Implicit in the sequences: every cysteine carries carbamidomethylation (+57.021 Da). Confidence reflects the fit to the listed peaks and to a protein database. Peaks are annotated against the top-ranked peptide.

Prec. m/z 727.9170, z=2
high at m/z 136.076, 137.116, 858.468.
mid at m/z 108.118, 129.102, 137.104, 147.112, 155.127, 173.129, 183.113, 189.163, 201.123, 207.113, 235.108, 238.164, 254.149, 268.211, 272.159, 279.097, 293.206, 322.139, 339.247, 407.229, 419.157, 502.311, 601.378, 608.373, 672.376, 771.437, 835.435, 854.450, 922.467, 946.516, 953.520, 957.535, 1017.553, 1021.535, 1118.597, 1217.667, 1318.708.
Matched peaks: 155.127 y(1) +K[Label:13C(6)15N(2)] | 268.211 y(2) +L | 339.247 y(3) +A | 502.311 y(4) +Y | 601.378 y(5) +V | 946.516 y(8) +MDV | 1017.553 y(9) +A | 1118.597 y(10) +T | 1217.667 y(11) +V | 1318.708 y(12) +T | 238.164 b(2) +K[Label:13C(6)15N(2)]T | 854.450 b(8) | 953.520 b(9) +V | 137.116 y(1)-18 | 254.149 internal VTA-18 | 272.159 internal VTA | 419.157 internal TAMD | 136.076 Imm-Y
Sequence: K[Label:13C(6)15N(2)]TVTAMDVVYALK[Label:13C(6)15N(2)] (high, 99%)
Modifications: a heavy SILAC label on K1 and a heavy SILAC label on K13; Chemical formula: C53[13C]12H111N11[15N]4O19S; Calculated mass: 1453.8185 Da; Precursor mass error: +0.6 ppm; Intensity explained: 58%; Cleavages seen: 10 of 12; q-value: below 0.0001; From protein: Histone H4 (H4C1, P62805); Protein positions: 80-92; Measured neutral mass: 1453.819 Da

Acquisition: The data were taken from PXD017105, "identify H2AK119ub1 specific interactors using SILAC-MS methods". Sample species: Homo sapiens. The sample: strain: HEK293T; material: nuclear extract pull-down; extract: mononucleosome pull-down, in-gel digest; bait: H2AK119ub1 mononucleosome and unmodified H2A mononucleosome mixed. Digestion enzyme: trypsin. Mass spectrometer Q Exactive, fragmentation HCD.